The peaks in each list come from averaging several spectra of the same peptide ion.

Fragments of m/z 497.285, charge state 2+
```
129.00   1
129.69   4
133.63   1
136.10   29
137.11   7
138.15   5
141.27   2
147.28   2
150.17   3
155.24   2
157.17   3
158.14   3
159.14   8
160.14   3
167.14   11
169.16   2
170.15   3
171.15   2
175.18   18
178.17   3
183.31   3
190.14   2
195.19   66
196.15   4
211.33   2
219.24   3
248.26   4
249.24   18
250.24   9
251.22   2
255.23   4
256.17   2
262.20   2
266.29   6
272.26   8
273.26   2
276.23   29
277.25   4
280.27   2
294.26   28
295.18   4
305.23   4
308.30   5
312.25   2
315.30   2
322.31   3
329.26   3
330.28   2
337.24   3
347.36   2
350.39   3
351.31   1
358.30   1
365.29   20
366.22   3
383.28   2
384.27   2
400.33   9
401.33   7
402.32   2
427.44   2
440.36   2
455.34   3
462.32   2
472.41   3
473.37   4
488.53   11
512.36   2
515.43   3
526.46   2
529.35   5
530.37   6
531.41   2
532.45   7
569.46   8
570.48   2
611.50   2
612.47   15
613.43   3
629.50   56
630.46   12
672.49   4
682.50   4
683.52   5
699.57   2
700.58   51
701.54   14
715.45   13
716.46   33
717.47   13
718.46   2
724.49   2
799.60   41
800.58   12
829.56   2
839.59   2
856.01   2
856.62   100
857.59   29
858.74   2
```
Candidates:
* HGVAPPIFR, probability 0.99
Molecular formula: C47H72N14O10
Calculated mass: 992.5556 Da
Share of listed intensity explained: 66%
Cleavages seen: 7 of 8
Residues the ladder does not order: P6-I7
Interpreted peaks:
| m/z | ion |
|---|---|
| 856.62 | y8 |
| 195.19 | b2 |
| 629.50 | y5 |
| 700.58 | y6 |
| 799.60 | y7 |
| 857.59 | y8 M+1 |
| 276.23 | b3-H2O |
| 294.26 | b3 |
| 365.29 | b4 |
| 175.18 | y1 |
| 612.47 | y5-NH3 |
| 701.54 | y6 M+1 |
| 630.46 | y5 M+1 |
| 800.58 | y7 M+1 |
| 167.14 | a2 |
| 488.53 | p-H2O++ |
| 400.33 | y7++ |
| 532.45 | y4 |
| 266.29 | a3 |
| 683.52 | y6-NH3 |
| 305.23 | y2-NH3 |
| 682.50 | y6-H2O |
| 672.49 | b7 |
| 613.43 | y5-NH3 M+1 |
| 158.14 | y1-NH3 |
| 515.43 | y4-NH3 |
| 157.17 | y1-H2O |
| 322.31 | y2 |
| 366.22 | b4 M+1 |
| 462.32 | b5 |
| 347.36 | b4-H2O |
| 611.50 | y5-H2O |

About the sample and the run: The sample under study is from Zea mays. Fragmentation type: HCD. Fragments were measured at unit resolution, so match them within 0.5 m/z.